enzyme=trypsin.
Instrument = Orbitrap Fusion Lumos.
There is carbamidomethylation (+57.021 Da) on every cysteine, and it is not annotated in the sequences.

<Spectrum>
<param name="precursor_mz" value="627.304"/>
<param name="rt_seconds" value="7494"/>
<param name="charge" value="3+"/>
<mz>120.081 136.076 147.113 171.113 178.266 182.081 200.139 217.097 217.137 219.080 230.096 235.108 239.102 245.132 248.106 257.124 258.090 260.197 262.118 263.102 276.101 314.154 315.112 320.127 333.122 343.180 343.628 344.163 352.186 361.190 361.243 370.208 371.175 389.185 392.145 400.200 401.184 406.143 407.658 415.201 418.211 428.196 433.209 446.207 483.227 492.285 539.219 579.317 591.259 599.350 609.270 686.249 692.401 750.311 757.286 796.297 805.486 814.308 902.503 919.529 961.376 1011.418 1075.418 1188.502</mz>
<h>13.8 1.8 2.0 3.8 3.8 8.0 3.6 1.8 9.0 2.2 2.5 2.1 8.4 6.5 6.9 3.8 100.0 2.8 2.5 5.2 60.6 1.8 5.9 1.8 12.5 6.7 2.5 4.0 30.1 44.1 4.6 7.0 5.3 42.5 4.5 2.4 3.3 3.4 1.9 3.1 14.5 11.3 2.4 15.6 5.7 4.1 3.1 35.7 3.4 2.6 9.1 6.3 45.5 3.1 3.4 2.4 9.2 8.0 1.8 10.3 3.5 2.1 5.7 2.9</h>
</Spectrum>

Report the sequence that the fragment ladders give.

The uncharged mass of the precursor at m/z 627.304 (3+) is 1878.890 Da.

Beginning at water plus a proton (19.018), read the y ions from the C-terminus:
y1 147.113: +128.095 = K
y2 260.197: +113.084 = L/I
y3 361.243: +101.046 = T
y4 492.285: +131.042 = M
y5 579.317: +87.032 = S
y6 692.401: +113.084 = L/I
y7 805.486: +113.085 = L/I
y8 919.529: +114.043 = N
MH+ exceeds the last y ion by 960.37, corresponding to a gap of unknown composition

b ladder, read from the N-terminal end, beginning with a proton (1.007):
b2 263.102: +262.095 = a gap (could be D + F, or M + M, in either order)
b3 392.145: +129.043 = E
b4 539.219: +147.074 = F
b5 686.249: +147.030 = M(+15.99)
b6 757.286: +71.037 = A
b7 814.308: +57.022 = G
b8 961.376: +147.068 = F
b9 1075.418: +114.042 = N
b10 1188.502: +113.084 = L/I

Result: <gap 262.095>EFM(+15.99)AGFNLLSMTLK, incomplete where a mass is shown. L is written for L/I.

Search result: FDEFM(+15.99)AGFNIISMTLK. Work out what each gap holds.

262.095 = FD (calculated 262.095)
The whole peptide comes to 1878.890 Da, against 1878.890 measured.

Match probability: 0.99
Fragment matches: {"immonium F": 120.08, "y_1": 147.11, "a_2": 235.11, "y_2": 260.20, "b_2": 263.10, "int M(+15.99)AG": 276.10, "int SMT": 320.13, "y_3": 361.24, "b_3": 392.15, "int ISMT": 433.21, "y_4": 492.29, "b_4": 539.22, "y_5": 579.32, "b_5": 686.25, "y_6": 692.40, "b_7-CH4SO": 750.31, "b_6": 757.29, "b_7-H2O": 796.30, "y_7": 805.49, "b_7": 814.31, "y_8-NH3": 902.50, "y_8": 919.53, "b_8": 961.38, "b_9-CH4SO": 1011.42, "b_9": 1075.42, "b_10": 1188.50}